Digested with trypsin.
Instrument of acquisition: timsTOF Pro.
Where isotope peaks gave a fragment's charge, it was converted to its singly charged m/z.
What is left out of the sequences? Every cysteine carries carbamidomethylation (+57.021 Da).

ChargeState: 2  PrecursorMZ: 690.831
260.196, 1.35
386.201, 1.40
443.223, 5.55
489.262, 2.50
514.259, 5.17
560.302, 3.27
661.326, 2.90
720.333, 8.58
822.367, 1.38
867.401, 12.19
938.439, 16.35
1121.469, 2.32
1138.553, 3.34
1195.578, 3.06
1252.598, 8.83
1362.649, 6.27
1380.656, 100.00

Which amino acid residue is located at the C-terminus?
It is lysine (K).

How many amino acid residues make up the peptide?
14 amino acid residues.

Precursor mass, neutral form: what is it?
1379.647 Da, the result of (m/z minus 1.00728) times 2.

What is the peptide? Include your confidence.
GAGGK(lac)AFCAGGDIK
Probability correct: 90%
Could also be: nothing close

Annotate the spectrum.
260.196 -> y_2, 489.262 -> y_5, 560.302 -> y_6, 720.333 -> y_7, 867.401 -> y_8, 938.439 -> y_9, 1138.553 -> y_10, 1195.578 -> y_11, 1252.598 -> y_12, 443.223 -> b_5, 514.259 -> b_6, 661.326 -> b_7, 1121.469 -> b_12, 1380.656 -> prec, 386.201 -> internal AGGK(lac)

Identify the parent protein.
3-hydroxyisobutyryl-CoA hydrolase, mitochondrial (Hibch, Q8QZS1), residues 87 to 100.